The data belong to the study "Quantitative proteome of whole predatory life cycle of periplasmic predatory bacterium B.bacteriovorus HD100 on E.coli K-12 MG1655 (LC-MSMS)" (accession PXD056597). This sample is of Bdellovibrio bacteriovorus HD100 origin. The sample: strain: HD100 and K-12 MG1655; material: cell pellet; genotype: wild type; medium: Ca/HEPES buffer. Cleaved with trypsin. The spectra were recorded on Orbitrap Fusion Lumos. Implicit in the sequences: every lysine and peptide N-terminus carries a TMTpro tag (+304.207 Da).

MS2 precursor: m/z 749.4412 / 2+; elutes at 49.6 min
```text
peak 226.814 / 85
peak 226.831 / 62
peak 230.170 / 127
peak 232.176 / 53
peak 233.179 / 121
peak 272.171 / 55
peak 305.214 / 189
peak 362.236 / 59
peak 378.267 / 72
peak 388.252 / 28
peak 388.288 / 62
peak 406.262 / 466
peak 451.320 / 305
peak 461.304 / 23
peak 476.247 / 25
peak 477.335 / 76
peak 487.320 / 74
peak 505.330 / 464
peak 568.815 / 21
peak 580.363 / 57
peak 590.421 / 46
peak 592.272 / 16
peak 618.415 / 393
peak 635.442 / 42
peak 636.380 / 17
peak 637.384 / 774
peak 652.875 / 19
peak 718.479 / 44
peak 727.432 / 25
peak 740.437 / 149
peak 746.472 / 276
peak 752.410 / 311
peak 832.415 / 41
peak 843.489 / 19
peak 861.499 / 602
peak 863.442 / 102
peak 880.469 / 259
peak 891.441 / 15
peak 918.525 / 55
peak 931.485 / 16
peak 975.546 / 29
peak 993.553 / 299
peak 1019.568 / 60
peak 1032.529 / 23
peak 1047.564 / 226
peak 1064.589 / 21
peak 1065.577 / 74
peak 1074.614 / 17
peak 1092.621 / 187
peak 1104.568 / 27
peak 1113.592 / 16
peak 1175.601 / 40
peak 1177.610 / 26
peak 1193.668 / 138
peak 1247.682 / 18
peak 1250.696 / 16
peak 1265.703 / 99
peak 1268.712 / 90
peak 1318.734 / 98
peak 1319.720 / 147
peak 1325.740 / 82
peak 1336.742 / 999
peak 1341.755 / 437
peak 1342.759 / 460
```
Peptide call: TVLQDGEK
Confidence: 99%
Mods: only the fixed ones | Calculated mass: 1496.8696 Da | Precursor error: -1.1 ppm | Backbone bonds with an ion: 7 of 7 | Protein: Integration host factor subunit alpha (ihfA, Q6MMJ0) | Location: 34-41 | Species: Bdellovibrio bacteriovorus | Measured neutral mass: 1496.868 Da | Order not fixed by the main ion series: none
Peak identities: 451.32: y1 | 580.36: y2 | 637.38: y3 | 752.41: y4 | 880.47: y5 | 993.55: y6 | 1092.62: y7 | 406.26: b1 | 505.33: b2 | 618.42: b3 | 746.47: b4 | 861.50: b5 | 918.53: b6 | 1047.56: b7 | 863.44: y5-NH3 | 975.55: y6-H2O | 1074.61: y7-H2O | 487.32: b2-H2O | 843.49: b5-H2O | 378.27: a1 | 477.34: a2 | 590.42: a3 | 718.48: a4 | 1019.57: a7 | 740.44: precursor-H2O++ | 305.21: cleaved tag